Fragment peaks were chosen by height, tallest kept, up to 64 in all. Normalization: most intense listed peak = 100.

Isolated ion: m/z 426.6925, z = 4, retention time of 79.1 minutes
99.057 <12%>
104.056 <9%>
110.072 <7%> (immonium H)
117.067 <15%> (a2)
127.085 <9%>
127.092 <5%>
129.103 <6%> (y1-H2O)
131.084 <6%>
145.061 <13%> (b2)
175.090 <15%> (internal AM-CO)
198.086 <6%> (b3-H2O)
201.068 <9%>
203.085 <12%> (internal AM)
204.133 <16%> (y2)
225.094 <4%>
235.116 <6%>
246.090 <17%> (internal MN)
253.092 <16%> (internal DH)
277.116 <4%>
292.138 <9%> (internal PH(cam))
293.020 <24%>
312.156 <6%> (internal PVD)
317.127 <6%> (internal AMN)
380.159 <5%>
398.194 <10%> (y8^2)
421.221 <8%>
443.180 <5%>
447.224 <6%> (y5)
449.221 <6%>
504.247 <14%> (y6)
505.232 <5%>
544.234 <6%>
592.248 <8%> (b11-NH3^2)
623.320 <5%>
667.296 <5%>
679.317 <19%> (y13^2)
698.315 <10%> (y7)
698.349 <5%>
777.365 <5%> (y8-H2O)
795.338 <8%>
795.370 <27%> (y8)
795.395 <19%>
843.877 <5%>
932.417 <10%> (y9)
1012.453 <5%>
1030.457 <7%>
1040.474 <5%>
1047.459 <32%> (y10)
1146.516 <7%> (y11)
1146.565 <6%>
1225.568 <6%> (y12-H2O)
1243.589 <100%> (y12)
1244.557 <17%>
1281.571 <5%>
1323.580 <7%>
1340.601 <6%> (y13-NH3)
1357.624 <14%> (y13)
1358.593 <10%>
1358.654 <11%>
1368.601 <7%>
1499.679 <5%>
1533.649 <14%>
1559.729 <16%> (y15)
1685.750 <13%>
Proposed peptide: GSAMNPVDHPH(cam)GGGEGK
Chance of being right: 70%
Observed mass: 1702.741 Da

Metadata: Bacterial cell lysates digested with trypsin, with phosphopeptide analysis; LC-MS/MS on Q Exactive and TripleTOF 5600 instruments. The sample: organism: Helicobacter pylori. The protease used was trypsin.